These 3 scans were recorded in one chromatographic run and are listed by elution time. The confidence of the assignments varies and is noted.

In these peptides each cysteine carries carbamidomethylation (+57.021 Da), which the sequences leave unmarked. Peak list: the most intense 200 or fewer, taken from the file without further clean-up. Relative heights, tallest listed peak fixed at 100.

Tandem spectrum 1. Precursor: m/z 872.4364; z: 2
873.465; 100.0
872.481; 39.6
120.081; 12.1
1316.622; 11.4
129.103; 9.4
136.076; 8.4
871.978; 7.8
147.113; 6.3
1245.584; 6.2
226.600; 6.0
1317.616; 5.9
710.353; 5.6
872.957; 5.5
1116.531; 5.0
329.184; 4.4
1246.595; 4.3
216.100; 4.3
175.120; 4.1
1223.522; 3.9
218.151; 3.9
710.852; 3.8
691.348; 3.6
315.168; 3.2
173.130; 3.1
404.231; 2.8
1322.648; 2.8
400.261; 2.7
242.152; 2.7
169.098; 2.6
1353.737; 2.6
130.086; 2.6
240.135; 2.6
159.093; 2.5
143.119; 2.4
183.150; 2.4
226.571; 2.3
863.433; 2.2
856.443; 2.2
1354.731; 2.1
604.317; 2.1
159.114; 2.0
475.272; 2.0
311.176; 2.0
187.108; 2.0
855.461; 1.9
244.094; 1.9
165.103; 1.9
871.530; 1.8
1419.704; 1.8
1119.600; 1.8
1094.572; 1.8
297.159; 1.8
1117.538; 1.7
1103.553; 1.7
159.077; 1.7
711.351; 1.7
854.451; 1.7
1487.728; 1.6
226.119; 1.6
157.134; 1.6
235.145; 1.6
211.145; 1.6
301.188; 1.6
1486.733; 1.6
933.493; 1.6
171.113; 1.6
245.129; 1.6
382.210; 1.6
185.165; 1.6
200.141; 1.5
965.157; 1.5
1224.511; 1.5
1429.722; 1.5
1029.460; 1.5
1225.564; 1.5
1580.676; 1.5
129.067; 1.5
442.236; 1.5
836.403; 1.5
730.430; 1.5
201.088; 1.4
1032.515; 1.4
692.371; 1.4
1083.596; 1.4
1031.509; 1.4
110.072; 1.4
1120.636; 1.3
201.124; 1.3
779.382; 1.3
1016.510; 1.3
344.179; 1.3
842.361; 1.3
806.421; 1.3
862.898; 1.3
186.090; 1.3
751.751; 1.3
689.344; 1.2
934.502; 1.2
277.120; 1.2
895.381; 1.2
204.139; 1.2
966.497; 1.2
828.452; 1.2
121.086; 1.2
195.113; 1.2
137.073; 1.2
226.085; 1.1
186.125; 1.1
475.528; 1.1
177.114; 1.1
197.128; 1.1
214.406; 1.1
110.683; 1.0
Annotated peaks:
ion	m/z
y1-H2O	129.103
y1-NH3	130.086
y1	147.113
immonium W	159.093
a2	159.114
b2-H2O	169.098
b2	187.108
y2-H2O	200.141
y2-NH3	201.124
internal SAG	216.100
y2	218.151
b3-H2O	240.135
internal AGL	242.152
b4-H2O	297.159
internal QSL-H2O	311.176
b4	315.168
internal QSL	329.184
y3	404.231
y4	475.272
y5	604.317
y6	691.348
y15++	779.382
precursor-H2O++	863.433
y10	1116.531
y10 M+1	1117.538
y11	1245.584
y11 M+1	1246.595
y12	1316.622
y12 M+1	1317.616
b14-H2O	1322.648
y13	1429.722
y14	1486.733
y14 M+1	1487.728
Best match: VSAGLAEN[Ammonia-loss]QSLSEAWAK
Posterior probability: 0.60
Runners-up: VSAGLAENQ[Ammonia-loss]SLSEAWAK (confidence 0.10); none of these (confidence 0.30)
Same sequence; the site is what is uncertain.

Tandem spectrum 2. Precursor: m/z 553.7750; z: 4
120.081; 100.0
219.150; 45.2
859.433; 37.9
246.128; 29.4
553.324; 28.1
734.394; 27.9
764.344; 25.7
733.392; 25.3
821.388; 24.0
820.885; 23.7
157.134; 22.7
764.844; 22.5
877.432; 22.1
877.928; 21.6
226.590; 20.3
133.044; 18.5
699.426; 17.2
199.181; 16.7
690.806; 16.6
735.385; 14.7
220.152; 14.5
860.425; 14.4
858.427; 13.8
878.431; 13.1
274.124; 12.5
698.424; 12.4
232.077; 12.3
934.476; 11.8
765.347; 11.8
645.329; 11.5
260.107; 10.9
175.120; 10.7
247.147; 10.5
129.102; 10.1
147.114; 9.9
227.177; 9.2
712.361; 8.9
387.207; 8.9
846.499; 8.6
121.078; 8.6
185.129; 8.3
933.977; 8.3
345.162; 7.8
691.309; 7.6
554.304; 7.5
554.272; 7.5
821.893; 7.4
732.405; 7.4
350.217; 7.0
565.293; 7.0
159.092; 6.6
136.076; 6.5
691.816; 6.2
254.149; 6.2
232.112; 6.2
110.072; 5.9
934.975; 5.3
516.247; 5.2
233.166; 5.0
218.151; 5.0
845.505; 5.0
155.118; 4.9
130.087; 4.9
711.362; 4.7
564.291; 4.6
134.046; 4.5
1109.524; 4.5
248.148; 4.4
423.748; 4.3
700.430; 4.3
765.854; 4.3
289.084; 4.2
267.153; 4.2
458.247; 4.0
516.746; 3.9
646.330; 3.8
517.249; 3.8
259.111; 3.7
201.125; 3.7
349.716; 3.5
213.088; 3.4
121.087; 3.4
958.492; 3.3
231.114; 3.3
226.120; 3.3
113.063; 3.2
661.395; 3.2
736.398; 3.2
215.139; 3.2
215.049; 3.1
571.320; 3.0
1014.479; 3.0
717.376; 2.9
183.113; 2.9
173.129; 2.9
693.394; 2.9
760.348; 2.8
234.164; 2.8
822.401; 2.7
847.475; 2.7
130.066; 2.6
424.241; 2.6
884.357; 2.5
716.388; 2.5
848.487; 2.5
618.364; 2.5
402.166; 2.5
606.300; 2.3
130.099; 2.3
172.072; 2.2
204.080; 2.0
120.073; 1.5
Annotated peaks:
ion	m/z
immonium H	110.072
immonium F	120.081
immonium C(cam)	133.044
immonium C(cam) M+1	134.046
a2	157.134
immonium W	159.092
y1	175.120
b2	185.129
y3-NH3++	246.128
b3	345.162
internal CLL	387.207
b4	458.247
y7++	516.247
y7++ M+1	516.746
y7++ M+2	517.249
b5	571.320
y4	645.329
y4 M+1	646.330
y10++	690.806
y10++ M+1	691.309
y10++ M+2	691.816
b12-H2O++	717.376
y5	760.348
y11++	764.344
y11++ M+1	764.844
y11++ M+2	765.347
y11++ M+3	765.854
y12++	820.885
y12++ M+1	821.388
y12++ M+2	821.893
y12++ M+3	822.401
y13++	877.432
y13++ M+1	877.928
y13++ M+2	878.431
y14++	933.977
y14++ M+1	934.476
y14++ M+2	934.975
Best match: LACLLLFSFDRDDHFWR selected as M+1
Posterior probability: 0.99
Runners-up: none close

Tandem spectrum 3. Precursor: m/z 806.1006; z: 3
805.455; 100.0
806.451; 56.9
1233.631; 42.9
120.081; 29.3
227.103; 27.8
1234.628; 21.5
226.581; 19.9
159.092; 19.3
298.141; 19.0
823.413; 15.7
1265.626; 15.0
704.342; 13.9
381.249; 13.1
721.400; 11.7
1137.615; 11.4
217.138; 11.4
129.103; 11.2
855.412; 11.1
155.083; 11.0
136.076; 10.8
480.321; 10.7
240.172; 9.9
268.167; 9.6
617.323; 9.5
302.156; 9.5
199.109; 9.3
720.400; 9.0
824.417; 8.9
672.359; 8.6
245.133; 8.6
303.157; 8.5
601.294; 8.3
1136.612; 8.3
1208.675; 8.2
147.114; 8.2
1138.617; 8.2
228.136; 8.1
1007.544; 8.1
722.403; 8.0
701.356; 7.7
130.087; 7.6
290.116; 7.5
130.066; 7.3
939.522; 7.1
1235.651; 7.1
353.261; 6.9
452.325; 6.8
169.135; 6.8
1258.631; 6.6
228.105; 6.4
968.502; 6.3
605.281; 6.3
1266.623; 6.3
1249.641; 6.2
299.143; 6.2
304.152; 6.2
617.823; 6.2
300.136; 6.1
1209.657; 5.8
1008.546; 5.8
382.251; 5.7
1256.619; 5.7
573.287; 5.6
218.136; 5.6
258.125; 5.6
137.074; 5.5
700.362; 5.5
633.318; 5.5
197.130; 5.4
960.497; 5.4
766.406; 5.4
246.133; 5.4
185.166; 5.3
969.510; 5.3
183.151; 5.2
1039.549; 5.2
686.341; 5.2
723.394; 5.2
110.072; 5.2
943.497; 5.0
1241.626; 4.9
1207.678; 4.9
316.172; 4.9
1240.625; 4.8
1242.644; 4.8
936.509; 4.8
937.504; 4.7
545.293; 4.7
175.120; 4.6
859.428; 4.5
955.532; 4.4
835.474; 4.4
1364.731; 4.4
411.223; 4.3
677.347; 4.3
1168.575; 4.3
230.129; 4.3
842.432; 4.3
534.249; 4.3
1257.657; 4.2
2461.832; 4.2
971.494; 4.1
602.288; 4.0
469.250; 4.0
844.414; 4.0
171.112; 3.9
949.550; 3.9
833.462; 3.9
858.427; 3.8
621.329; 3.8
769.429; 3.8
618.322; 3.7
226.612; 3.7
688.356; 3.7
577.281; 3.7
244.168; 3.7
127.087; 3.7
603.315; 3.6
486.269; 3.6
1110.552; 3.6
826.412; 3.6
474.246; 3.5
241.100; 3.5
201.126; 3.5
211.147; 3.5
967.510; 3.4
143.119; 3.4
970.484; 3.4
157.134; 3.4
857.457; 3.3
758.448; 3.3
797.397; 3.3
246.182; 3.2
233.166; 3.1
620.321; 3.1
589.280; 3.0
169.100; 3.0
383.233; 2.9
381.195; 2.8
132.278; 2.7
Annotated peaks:
ion	m/z
y1-H2O	129.103
y1-NH3	130.087
immonium Y	136.076
y1	147.114
immonium W	159.092
y2	246.182
internal AVP	268.167
b2	290.116
internal PEA	298.141
internal PEA M+1	299.143
internal AML	316.172
internal LAVP	381.249
internal LAVP M+1	382.251
internal PGILV	480.321
b4	534.249
a5	577.281
b5	605.281
y11++	617.323
y11++ M+1	617.823
y11++ M+2	618.322
b6-H2O	686.341
b6	704.342
y13++	723.394
y6	766.406
y7	823.413
y7 M+1	824.417
b8	858.427
y8	936.509
b9	971.494
y9	1007.544
y9 M+1	1008.546
y11	1233.631
y11 M+1	1234.628
Best match: W[Dioxidation]AMLAVPGILVPEALGYGNWVK
Posterior probability: 0.25
Runners-up: WAM[Dioxidation]LAVPGILVPEALGYGNWVK (confidence 0.10); none of these (confidence 0.65)
Same sequence; the site is what is uncertain.

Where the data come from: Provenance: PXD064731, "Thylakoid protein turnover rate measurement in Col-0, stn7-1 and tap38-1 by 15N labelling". Source organism: Arabidopsis thaliana. Sample details: strain: Col-0; genotype: wild type; treatment: 15N metabolic labelling. Protease: trypsin. The mass spectrometer used was Orbitrap Exploris 240, with HCD as the fragmentation method.